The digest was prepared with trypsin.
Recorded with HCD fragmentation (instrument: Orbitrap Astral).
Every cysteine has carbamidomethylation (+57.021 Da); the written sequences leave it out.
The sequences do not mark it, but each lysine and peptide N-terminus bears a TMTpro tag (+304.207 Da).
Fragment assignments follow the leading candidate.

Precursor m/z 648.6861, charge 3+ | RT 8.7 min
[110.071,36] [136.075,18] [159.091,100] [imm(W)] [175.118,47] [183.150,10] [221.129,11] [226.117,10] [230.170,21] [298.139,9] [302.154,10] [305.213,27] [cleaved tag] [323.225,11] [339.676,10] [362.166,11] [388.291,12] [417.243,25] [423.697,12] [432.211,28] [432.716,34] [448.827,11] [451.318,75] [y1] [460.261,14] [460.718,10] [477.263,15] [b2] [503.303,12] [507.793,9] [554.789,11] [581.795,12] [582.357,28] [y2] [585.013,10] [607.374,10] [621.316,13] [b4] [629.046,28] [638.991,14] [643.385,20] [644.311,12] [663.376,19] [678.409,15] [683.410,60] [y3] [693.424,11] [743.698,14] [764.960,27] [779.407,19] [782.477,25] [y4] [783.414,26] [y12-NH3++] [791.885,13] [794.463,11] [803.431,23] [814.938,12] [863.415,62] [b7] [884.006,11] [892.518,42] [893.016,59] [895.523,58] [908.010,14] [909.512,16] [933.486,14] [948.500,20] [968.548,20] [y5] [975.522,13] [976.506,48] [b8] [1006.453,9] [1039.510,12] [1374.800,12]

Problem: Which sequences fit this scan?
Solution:
#1 GDSGGQGLWVTMK - 0.99

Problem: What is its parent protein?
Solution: Dedicator of cytokinesis protein 2 (DOCK2, Q92608), residues 372 to 384.

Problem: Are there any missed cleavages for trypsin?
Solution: Missed cleavages: none.

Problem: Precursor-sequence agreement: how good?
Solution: Against the calculated m/z of 648.6883, the error is -3.4 ppm.

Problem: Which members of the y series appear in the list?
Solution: y1, y2, y3, y4 and y5.